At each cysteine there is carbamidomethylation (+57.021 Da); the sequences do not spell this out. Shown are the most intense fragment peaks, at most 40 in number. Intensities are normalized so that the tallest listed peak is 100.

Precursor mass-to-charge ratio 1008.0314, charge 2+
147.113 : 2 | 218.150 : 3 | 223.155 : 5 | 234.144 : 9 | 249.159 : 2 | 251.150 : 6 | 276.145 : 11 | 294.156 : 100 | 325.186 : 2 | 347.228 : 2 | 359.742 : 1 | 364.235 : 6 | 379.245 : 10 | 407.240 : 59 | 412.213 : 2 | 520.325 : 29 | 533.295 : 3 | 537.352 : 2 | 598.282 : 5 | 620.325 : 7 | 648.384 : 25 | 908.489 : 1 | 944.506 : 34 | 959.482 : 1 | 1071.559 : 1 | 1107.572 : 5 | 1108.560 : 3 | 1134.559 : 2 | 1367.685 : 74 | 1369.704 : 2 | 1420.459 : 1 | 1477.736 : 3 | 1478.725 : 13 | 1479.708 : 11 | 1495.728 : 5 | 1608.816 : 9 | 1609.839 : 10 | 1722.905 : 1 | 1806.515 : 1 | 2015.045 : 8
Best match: GVHIIQPYYPNISGEISK (prob. 99%)
Backbone bonds with an ion: 11 of 17
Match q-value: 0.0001
Precursor neutral mass: 2014.048 Da
Residues whose order the peaks leave open: G1-H3, P7-Y8, P10-I12, G14-E15
Interpreted peaks:
147.113: y1
223.155: int(HI-28)
234.144: y2
251.150: int(HI)
276.145: b3-18
294.156: b3
325.186: int(PNI)
347.228: y3
364.235: int(HII)
379.245: a4
407.240: b4
520.325: b5
533.295: y5
598.282: int(PNISGE)
620.325: y6
648.384: b6
908.489: b8
944.506: y9
1071.559: b9
1107.572: y10
1367.685: y12
1477.736: y13-18
1478.725: y13-17
1495.728: y13
1608.816: y14
2015.045: precursor

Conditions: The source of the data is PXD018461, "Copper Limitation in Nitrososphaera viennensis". The material is from Nitrososphaera viennensis EN76. The sample: strain: EN76; material: cells; treatment: copper limitation (TETA chelator); time: 13 days; extract: TRIzol protein extract. Peptides were generated by digestion with trypsin. For these measurements the instrument was Q Exactive Plus. These are deconvoluted peaks, so an ion of higher charge, the precursor included, can appear at its 1+ m/z.